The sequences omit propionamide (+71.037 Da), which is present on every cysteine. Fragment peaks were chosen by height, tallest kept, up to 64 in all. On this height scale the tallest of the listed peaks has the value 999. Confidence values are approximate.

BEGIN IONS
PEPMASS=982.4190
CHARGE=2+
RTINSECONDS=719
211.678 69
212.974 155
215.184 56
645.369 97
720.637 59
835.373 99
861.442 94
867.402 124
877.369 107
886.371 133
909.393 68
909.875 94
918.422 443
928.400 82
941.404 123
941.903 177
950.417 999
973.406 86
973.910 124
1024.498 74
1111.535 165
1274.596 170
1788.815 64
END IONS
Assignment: M(ox)M(ox)NGSHYSYSENRVEK (confidence 0.90)
Modifications: oxidation on M1 and oxidation on M2
Molecular formula: C80H122N24O30S2
Theoretical neutral mass: 1962.8200 Da
Precursor mass error: +1.7 ppm
Cleavages seen: 6 of 15
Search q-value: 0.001
Protein match: Parkinson disease protein 7 homolog (PARK7, Q5E946)
Species: Bos taurus
Matched peaks:
950.417,parent-CH4SO 2+
1274.596,y10
1111.535,y9
973.910,parent-NH3 2+
835.373,y14 2+
645.369,y5
861.442,y7
973.406,parent-H2O 2+
1024.498,y8

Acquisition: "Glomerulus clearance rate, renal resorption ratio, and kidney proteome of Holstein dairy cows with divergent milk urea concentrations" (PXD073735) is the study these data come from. Taxonomy: Bos taurus. Sample details: strain: German Holstein; material: kidney cortex and medulla; medium: total mixed ration, 15% crude protein. Proteolytic enzyme: trypsin. The spectra were recorded on Q Exactive HF.